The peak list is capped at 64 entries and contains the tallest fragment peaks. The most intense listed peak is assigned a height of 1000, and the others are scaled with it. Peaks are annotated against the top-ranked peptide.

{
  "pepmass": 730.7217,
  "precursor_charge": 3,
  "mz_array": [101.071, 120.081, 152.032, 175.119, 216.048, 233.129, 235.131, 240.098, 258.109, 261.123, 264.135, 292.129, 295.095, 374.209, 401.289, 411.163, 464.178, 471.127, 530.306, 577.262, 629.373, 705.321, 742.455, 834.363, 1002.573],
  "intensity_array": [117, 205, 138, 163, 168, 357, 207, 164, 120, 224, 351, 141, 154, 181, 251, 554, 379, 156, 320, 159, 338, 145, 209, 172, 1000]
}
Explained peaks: 101.071: immonium Q | 120.081: immonium F | 175.119: y1 | 233.129: internal PY-CO | 240.098: internal QE-H2O | 258.109: internal QE | 261.123: internal PY | 264.135: a2 | 292.129: b2 | 374.209: internal LPY | 464.178: b4 | 530.306: y5 | 577.262: b5 | 629.373: y6 | 705.321: b6 | 742.455: y7 | 834.363: b7 | 1002.573: y9
Suggested sequence: [+57.0215]-SFGDLQEQLLPYLVGVAQR [favoured, 75%]
Precursor neutral mass: 2189.143 Da

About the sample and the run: The sample material stems from Rattus norvegicus. Conditions of this sample: method: nanoLC-MS/MS, data-dependent acquisition, label-free. Digested with trypsin.